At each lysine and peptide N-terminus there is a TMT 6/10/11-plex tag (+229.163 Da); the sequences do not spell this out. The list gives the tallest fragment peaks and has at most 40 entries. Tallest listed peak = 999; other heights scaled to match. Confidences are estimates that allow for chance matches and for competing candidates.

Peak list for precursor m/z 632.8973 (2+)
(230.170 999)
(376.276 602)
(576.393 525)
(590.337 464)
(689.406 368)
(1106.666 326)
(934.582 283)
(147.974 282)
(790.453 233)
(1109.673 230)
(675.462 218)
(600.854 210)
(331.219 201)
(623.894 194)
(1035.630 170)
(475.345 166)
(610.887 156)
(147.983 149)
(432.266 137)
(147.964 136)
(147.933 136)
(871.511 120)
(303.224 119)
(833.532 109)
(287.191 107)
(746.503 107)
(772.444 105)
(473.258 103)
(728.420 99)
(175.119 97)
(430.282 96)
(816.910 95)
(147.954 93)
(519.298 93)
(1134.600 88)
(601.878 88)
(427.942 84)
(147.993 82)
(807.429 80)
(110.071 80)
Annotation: intact tag 230.17, y1 376.28, y3 576.39, b4 590.34, b5 689.41, y7 934.58, b6 790.45, y4 675.46, b1 331.22, p-H2O++ 623.89, y2 475.35, b2 432.27, b7-H2O 871.51, a1 303.22, y6 833.53, y5 746.50, b6-H2O 772.44, b3 519.30
Top hit: TTSAVTVK
Reliability: high
Close rivals: none found
PTMs: only the fixed ones
Calculated mass: 1263.7804 Da
Precursor neutral mass: 1263.780 Da
Cleavage: one end was not made by the enzyme
Residues the ladder does not order: none

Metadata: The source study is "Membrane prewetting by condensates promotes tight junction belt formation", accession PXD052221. The sample was sourced from Canis lupus familiaris. The sample: strain: MDCK-II. Proteolysis: trypsin. Data were collected on Orbitrap Fusion Lumos.